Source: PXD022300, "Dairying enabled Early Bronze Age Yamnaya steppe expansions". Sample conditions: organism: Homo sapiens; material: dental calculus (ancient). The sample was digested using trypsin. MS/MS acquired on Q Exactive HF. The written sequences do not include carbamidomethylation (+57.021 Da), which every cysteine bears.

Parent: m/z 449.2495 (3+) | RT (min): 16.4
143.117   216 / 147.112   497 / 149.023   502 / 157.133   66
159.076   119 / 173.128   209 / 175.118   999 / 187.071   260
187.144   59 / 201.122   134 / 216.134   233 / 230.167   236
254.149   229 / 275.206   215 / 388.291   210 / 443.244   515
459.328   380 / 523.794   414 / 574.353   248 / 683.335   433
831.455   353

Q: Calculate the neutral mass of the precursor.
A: The value is 1344.727 Da, the product of (m/z − 1.00728) and 3.

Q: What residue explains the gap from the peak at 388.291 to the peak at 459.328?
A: Measured gap 71.037 versus residue mass 71.037: a match to alanine (A).

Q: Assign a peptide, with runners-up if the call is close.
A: EGISKADADALKK
Probability: 0.99
Other candidates: none close

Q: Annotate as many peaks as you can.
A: y1 (147.112), a2 (159.076), int(IS-CO) (173.128), b2 (187.071), int(IS) (201.122), int(SK) (216.134), y4^2+ (230.167), y2 (275.206), y3 (388.291), parent-H2O^3+ (443.244), y4 (459.328), y10^2+ (523.794), y5 (574.353), b7-H2O (683.335), y8 (831.455)

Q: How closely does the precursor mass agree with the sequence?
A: Theoretical m/z = 449.2489, thus error = +1.3 ppm.

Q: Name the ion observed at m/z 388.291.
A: The peak at m/z 388.291 belongs to y3, i.e. the last 3 residues (LKK), charge 1+.